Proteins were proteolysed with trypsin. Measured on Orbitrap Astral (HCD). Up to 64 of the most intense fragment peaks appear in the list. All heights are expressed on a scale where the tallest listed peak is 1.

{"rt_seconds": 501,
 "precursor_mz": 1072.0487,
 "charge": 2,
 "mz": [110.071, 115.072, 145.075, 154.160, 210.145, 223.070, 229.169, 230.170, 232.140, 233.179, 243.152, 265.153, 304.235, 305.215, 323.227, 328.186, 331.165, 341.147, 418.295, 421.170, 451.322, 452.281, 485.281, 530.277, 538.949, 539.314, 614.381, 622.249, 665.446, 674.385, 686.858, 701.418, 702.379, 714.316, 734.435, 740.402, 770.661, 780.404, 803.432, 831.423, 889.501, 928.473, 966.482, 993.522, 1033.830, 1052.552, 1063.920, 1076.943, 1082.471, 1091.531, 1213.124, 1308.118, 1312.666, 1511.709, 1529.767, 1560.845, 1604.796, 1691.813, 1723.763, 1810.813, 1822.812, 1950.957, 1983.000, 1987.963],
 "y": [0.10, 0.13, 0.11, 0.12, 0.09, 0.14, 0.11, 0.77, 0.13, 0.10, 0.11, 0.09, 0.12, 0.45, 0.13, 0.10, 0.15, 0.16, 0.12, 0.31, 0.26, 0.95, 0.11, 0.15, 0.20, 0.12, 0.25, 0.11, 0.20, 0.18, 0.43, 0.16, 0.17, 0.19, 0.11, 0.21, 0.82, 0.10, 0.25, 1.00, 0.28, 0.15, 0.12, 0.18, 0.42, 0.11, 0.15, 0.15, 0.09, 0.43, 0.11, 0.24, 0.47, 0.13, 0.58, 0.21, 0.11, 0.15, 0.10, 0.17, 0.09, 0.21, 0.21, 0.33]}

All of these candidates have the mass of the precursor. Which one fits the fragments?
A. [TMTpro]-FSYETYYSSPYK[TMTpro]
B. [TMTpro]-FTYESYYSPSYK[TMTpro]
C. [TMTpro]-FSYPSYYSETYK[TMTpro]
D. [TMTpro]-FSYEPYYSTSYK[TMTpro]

The answer is D, [TMTpro]-FSYEPYYSTSYK[TMTpro].

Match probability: 0.99
Explained peaks: cleaved tag at 305.22, y1 at 451.32, b1 at 452.28, b2 at 539.31, y2 at 614.38, a3 at 674.39, y3 at 701.42, b3 at 702.38, b4 at 831.42, y5 at 889.50, b5 at 928.47, y6 at 1052.55, b6 at 1091.53, y8 at 1312.67, b10-H2O at 1511.71, y10 at 1604.80, y11 at 1691.81